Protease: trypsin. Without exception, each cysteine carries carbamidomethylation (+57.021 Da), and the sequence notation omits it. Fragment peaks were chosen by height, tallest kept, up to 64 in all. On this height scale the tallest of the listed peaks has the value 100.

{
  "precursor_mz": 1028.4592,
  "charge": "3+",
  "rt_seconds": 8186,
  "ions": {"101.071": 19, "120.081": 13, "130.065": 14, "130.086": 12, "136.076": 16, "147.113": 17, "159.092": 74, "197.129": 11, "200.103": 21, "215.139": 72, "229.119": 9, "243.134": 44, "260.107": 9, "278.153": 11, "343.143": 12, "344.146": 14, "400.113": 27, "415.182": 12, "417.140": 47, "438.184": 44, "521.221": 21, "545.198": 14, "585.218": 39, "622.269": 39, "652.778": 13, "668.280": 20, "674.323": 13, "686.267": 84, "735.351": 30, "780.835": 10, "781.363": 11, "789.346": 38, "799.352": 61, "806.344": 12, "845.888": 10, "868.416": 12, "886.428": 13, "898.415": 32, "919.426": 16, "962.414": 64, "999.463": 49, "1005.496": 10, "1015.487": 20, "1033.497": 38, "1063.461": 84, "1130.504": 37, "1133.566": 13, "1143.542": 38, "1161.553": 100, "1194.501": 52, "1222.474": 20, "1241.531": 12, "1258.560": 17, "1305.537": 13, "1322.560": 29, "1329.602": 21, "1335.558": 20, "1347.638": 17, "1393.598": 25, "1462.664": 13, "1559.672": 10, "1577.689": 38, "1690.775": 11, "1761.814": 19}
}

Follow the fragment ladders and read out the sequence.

Precursor m/z 1028.4592 at 3+ works out to 3082.356 Da neutral mass.

Reading the y ions from the C-terminus, with water plus a proton (19.018) as the start:
y1 147.113: +128.095 = K
y2 278.153: +131.040 = M
y3 438.184: +160.031 = C(+57.02)
y4 585.218: +147.034 = M(+15.99)
y5 686.267: +101.049 = T
y6 799.352: +113.085 = L/I
y7 962.414: +163.062 = Y
y8 1063.461: +101.047 = T
y9 1194.501: +131.040 = M
y10 1322.560: +128.059 = Q
y11 1393.598: +71.038 = A
MH+ exceeds the last y ion by 1689.77, corresponding to a gap (residues unknown)

Here is the b series, read from the N-terminus and starting from a proton (1.007):
b2 243.134: +242.127 = a gap that could be E + L/I, or K + N
b? 886.428: +643.294 = a gap (residues unknown)
b? 1033.497: +147.069 = F
b? 1161.553: +128.056 = Q
b? 1347.638: +186.085 = W
b? 1462.664: +115.026 = D
b? 1577.689: +115.025 = D
b? 1690.775: +113.086 = L/I
b? 1761.814: +71.039 = A

Together the steps give <242.127><643.294>FQWDDLAQMTYLTM[Oxidation]CMK, with each open stretch written as its mass. L is written for L/I.

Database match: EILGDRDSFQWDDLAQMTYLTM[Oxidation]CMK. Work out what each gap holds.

242.127 Da is EI, whose residues add up to 242.127.
643.294 Da is LGDRDS, whose residues add up to 643.293.
Peptide mass: 3082.354 Da (calculated).

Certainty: 99%
Interpreted peaks:
101.071: imm(Q)
120.081: imm(F)
130.086: y1-NH3
136.076: imm(Y)
147.113: y1
159.092: imm(W)
200.103: internal AQ
215.139: a2
229.119: internal DL
243.134: b2
260.107: internal QM
278.153: y2
344.146: internal DDL
415.182: internal DDLA
417.140: internal WDD
438.184: y3
521.221: y4-CH4SO
545.198: internal QWDD
585.218: y4
622.269: y5-CH4SO
652.778: y10-H2O²⁺
674.323: b11²⁺
686.267: y5
735.351: y6-CH4SO
780.835: b13-NH3²⁺
789.346: b13²⁺
799.352: y6
845.888: b14²⁺
868.416: b8-H2O
886.428: b8
898.415: y7-CH4SO
962.414: y7
999.463: y8-CH4SO
1005.496: a9
1015.487: b9-H2O
1033.497: b9
1063.461: y8
1130.504: y9-CH4SO
1133.566: a10
1143.542: b10-H2O
1161.553: b10
1194.501: y9
1258.560: y10-CH4SO
1305.537: y10-NH3
1322.560: y10
1329.602: y11-CH4SO
1347.638: b11
1393.598: y11
1462.664: b12
1559.672: b13-H2O
1577.689: b13
1690.775: b14
1761.814: b15